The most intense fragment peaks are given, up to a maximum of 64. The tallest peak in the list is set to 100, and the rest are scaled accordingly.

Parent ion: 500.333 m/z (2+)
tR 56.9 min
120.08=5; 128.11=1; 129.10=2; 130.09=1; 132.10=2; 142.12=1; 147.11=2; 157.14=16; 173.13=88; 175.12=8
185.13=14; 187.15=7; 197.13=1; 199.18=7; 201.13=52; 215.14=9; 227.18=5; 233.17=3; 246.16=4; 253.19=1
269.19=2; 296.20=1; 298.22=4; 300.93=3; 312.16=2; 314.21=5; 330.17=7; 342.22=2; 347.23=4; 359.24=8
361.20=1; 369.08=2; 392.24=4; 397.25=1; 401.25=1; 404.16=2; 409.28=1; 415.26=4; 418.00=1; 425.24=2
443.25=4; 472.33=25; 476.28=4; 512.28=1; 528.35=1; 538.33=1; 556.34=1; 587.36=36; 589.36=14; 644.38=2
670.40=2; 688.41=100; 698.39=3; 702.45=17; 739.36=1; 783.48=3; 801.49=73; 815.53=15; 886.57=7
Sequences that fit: {"LAILLESLK": "99%"}
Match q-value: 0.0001
Order not fixed by the main ion series: S7-L8
Peak assignments: 129.10 (y1-18), 130.09 (y1-17), 147.11 (y1), 157.14 (a2), 185.13 (b2), 298.22 (b3), 347.23 (y3), 476.28 (y4), 589.36 (y5), 702.45 (y6), 815.53 (y7), 886.57 (y8)
Further peaks fit a co-eluting peptide: SLITDIIAR, 2+, precursor 501.31. Ions: 175.12 (y1), 201.13 (b2), 246.16 (y2), 314.21 (b3), 359.24 (y3), 415.26 (b4), 472.33 (y4), 587.36 (y5), 688.41 (y6), 801.49 (y7)

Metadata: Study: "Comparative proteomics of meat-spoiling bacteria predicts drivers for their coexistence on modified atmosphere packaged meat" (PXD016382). Sample details: material: bacterial cells; medium: meat simulation medium; time: exponential growth phase. Protease used: trypsin. Note that the data were acquired on Q Exactive HF-X with HCD fragmentation.